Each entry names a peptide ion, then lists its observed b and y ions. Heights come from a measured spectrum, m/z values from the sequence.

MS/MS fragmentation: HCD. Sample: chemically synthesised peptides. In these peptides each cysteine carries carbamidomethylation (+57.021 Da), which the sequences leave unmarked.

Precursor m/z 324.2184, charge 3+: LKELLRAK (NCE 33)
147.113 540 "y1"; 218.150 150 "y2"; 242.186 70 "b2"; 300.713 60 "y5^2"
371.229 70 "b3"; 374.251 260 "y3"; 429.282 70 "y7^2"; 484.313 50 "b4"
487.335 790 "y4"; 600.419 840 "y5"; 729.462 1000 "y6"

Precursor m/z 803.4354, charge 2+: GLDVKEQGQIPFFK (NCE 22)
147.113 70 "y1"; 171.113 20 "b2"; 286.140 180 "b3"; 294.181 110 "y2"
385.208 180 "b4"; 441.250 40 "y3"; 513.303 40 "b5"; 534.788 20 "b10^2"
538.302 1000 "y4"; 583.314 10 "b11^2"; 611.335 190 "y10^2"; 642.346 150 "b6"
651.386 110 "y5"; 656.848 20 "b12^2"; 660.869 560 "y11^2"; 718.383 200 "y12^2"
730.383 70 "b13^2"; 770.404 140 "b7"; 779.445 30 "y6"; 827.426 30 "b8"
836.466 180 "y7"; 955.484 90 "b9"; 964.525 130 "y8"; 1068.568 600 "b10"
1093.568 300 "y9"; 1221.663 160 "y10"; 1312.690 70 "b12"; 1459.758 60 "b13"

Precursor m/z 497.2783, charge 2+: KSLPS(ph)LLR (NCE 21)
175.119 300 "y1"; 216.134 150 "b2"; 288.203 120 "y2"; 329.218 710 "b3"
389.715 70 "y6^2"; 401.287 170 "y3"; 568.285 80 "y4"; 665.338 1000 "y5"
778.422 230 "y6"; 819.438 130 "b7"; 865.454 820 "y7"

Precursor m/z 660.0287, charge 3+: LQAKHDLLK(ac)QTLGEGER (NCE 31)
175.119 120 "y1"; 242.150 240 "b2"; 313.187 80 "b3"; 347.188 40 "b6^2"
361.183 160 "y3"; 403.730 100 "b7^2"; 460.272 40 "b8^2"; 490.226 110 "y4"
530.275 110 "y9^2"; 545.324 290 "b9^2"; 547.247 1000 "y5"; 609.354 190 "b10^2"
659.878 350 "b11^2"; 660.331 850 "y6"; 693.368 150 "b6"; 761.379 950 "y7"
769.402 140 "y13^2"; 806.452 210 "b7"; 833.450 70 "y14^2"; 868.968 290 "y15^2"
889.437 770 "y8"; 902.484 30 "b16^2"; 919.536 370 "b8"; 1059.543 300 "y9"
1089.641 170 "b9"; 1172.627 90 "y10"

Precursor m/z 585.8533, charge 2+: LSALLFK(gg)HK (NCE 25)
147.113 310 "y1"; 201.123 150 "b2"; 272.160 370 "b3"; 284.172 250 "y2"
385.245 500 "b4"; 393.735 110 "y5^2"; 450.277 240 "y6^2"; 485.795 850 "y7^2"
498.329 140 "b5"; 526.310 300 "y3"; 529.311 980 "y8^2"; 673.378 1000 "y4"
786.462 990 "y5"; 887.535 130 "b7"; 899.546 370 "y6"; 970.583 420 "y7"
1024.594 230 "b8"; 1057.615 170 "y8"

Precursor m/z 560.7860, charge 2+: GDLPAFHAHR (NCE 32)
173.056 20 "b2"; 175.119 130 "y1"; 286.140 40 "b3"; 312.178 70 "y2"
334.175 80 "y5^2"; 369.693 60 "y6^2"; 383.215 120 "y3"; 418.220 1000 "y7^2"
454.230 20 "b5"; 474.762 240 "y8^2"; 520.274 200 "y4"; 667.342 170 "y5"
738.379 190 "y6"; 809.394 10 "b8"; 835.432 540 "y7"

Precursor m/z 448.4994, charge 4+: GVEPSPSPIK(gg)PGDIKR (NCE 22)
157.097 460 "b2"; 175.119 10 "y1"; 208.653 60 "y3^2"; 286.140 120 "b3"
303.214 10 "y2"; 309.851 20 "y7^3"; 343.203 200 "y6^2"; 379.896 290 "y9^3"
408.907 30 "y10^3"; 416.298 20 "y3"; 441.258 500 "y11^3"; 464.272 180 "y7^2"
470.268 190 "y12^3"; 502.619 1000 "y13^3"; 520.814 60 "y8^2"; 539.626 810 "b15^3"
545.634 120 "y14^3"; 567.277 20 "b6"; 569.341 810 "y9^2"; 588.346 30 "y5"
612.857 120 "y10^2"; 654.309 30 "b7"; 661.383 430 "y11^2"; 685.399 300 "y6"
704.899 150 "y12^2"; 927.537 10 "y7"

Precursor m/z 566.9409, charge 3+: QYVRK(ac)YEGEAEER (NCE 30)
175.119 150 "y1"; 252.624 30 "y4^2"; 292.129 50 "b2"; 304.162 360 "y2"
345.656 10 "y6^2"; 433.204 160 "y3"; 440.737 20 "b6^2"; 504.241 510 "y4"
547.299 370 "b4"; 633.284 170 "y5"; 654.813 310 "y10^2"; 690.305 1000 "y6"
704.347 750 "y11^2"; 717.404 30 "b5"; 785.878 280 "y12^2"; 819.348 410 "y7"
880.468 30 "b6"; 982.411 60 "y8"; 1009.510 30 "b7"; 1066.532 20 "b8"

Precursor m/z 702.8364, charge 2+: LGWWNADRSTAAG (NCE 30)
147.076 170 "y2"; 171.113 90 "b2"; 218.114 80 "y3"; 357.192 390 "b3"
543.271 110 "b4"; 543.759 30 "b9^2"; 562.294 120 "y6"; 617.784 20 "y11^2"
629.802 50 "b11^2"; 657.314 20 "b5"; 665.320 20 "b12^2"; 677.321 250 "y7"
748.358 420 "y8"; 862.401 1000 "y9"; 999.480 40 "b8"; 1048.481 740 "y10"
1086.512 30 "b9"; 1187.559 80 "b10"; 1234.560 40 "y11"; 1258.596 80 "b11"
1291.581 130 "y12"

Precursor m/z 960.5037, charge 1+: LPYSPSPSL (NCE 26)
211.144 60 "b2"; 316.187 500 "y3"; 374.207 50 "b3"; 403.219 80 "y4"
461.239 280 "b4"; 500.271 1000 "y5"; 558.292 60 "b5"; 587.304 390 "y6"
645.324 590 "b6"; 742.377 20 "b7"; 750.367 80 "y7"; 829.409 130 "b8"
847.420 370 "y8"

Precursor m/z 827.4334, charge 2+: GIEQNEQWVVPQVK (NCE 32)
147.113 40 "y1"; 171.113 60 "b2"; 246.181 80 "y2"; 300.155 20 "b3"
374.240 30 "y3"; 428.214 10 "b4"; 471.293 1000 "y4"; 570.361 190 "y5"
669.429 90 "y6"; 671.299 20 "b6"; 855.509 110 "y7"; 983.567 50 "y8"
985.437 20 "b8"; 1084.506 20 "b9"; 1112.610 40 "y9"; 1183.574 20 "b10"
1226.653 50 "y10"; 1354.711 10 "y11"

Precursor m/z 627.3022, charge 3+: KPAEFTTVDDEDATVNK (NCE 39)
147.113 300 "y1"; 226.155 160 "b2"; 261.156 1000 "y2"; 297.192 100 "b3"
360.224 410 "y3"; 426.235 340 "b4"; 446.206 60 "y8^2"; 461.272 310 "y4"
532.309 380 "y5"; 573.303 320 "b5"; 647.336 460 "y6"; 674.351 280 "b6"
775.398 690 "b7"; 874.467 80 "b8"; 891.405 190 "y8"; 989.494 90 "b9"
1006.432 300 "y9"; 1104.521 50 "b10"; 1105.501 80 "y10"

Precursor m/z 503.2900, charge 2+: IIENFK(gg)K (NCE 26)
147.113 50 "y1"; 227.175 290 "b2"; 356.218 40 "b3"; 389.251 70 "y2"
390.206 20 "y5^2"; 446.748 90 "y6^2"; 470.261 20 "b4"; 536.319 80 "y3"
650.362 200 "y4"; 779.405 1000 "y5"; 892.489 240 "y6"

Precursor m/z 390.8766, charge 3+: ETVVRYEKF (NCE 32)
166.086 1000 "y1"; 231.098 20 "b2"; 294.181 260 "y2"; 371.698 360 "y5^2"
421.232 930 "y6^2"; 423.224 30 "y3"; 470.766 400 "y7^2"; 503.272 20 "b8^2"
521.290 130 "y8^2"; 586.287 50 "y4"; 742.388 140 "y5"; 748.399 100 "b6"
841.457 210 "y6"; 940.525 20 "y7"